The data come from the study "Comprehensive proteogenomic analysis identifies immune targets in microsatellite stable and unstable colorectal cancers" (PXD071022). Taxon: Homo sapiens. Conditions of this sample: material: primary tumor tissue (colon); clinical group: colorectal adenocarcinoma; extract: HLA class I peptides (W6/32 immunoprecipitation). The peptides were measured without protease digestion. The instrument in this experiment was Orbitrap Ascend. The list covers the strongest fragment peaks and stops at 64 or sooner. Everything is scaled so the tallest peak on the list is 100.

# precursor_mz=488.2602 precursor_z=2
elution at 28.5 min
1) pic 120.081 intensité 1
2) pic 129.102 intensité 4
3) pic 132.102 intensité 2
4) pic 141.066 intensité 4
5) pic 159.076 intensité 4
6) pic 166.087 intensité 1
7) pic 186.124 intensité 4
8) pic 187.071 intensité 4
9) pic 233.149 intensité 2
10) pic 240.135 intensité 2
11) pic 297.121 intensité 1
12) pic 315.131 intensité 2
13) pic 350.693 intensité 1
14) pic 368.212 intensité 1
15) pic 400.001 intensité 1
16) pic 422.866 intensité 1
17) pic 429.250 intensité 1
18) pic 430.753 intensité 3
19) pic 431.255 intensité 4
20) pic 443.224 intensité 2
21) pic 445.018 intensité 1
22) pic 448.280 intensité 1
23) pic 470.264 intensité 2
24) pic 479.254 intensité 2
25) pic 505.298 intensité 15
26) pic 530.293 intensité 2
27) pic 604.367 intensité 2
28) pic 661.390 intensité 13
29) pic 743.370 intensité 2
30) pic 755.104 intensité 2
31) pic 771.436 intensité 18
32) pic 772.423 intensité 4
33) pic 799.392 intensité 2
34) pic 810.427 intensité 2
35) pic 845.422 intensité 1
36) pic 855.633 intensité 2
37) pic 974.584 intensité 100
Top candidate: GEQGVGKSTL - secure
PTMs: none; Molecular formula: C40H70N12O16; Theoretical neutral mass: 974.5033 Da; Precursor error: +2.6 ppm; Bonds covered: 7 of 9; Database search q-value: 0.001; From protein: GTP-binding protein GEM (GEM, P55040); Organism: Homo sapiens; Residues the ladder does not order: G1-E2, K7-S8
Annotated peaks: y1+ (132.10), a2+ (159.08), b2+ (187.07), y2+ (233.15), b3-H2O+ (297.12), b3+ (315.13), y4-NH3+ (431.26), y4+ (448.28), precursor-H2O++ (479.25), y5+ (505.30), y6+ (604.37), y7+ (661.39), b8+ (743.37), y8-H2O+ (771.44), y8-NH3+ (772.42)